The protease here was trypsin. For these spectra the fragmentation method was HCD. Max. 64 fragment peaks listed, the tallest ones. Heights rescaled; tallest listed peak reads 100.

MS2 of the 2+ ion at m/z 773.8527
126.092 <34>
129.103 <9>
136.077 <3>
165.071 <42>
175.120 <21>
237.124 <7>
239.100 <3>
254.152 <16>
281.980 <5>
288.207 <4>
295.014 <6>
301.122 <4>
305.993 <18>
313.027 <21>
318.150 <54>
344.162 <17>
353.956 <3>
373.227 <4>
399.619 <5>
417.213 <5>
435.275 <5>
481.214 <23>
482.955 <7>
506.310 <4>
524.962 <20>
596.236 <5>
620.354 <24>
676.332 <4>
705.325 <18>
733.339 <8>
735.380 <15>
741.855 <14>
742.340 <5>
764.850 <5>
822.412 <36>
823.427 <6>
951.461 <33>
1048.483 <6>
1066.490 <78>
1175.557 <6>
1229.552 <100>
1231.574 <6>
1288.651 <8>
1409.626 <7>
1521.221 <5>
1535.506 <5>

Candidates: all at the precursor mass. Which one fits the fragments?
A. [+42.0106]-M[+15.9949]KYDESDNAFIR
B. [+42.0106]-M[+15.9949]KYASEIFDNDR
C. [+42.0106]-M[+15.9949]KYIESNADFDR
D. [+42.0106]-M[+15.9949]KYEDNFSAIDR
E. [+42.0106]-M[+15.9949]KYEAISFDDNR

Choice A, [+42.0106]-M[+15.9949]KYDESDNAFIR.

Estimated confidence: secure, 99%
Peaks accounted for:
136.077  imm(Y)
175.120  y1
254.152  b2-64
288.207  y2
301.122  b2-17
318.150  b2
417.213  b3-64
435.275  y3
481.214  b3
506.310  y4
596.236  b4
620.354  y5
735.380  y6
741.855  p-64(2+)
764.850  p-18(2+)
822.412  y7
951.461  y8
1048.483  y9-18
1066.490  y9
1229.552  y10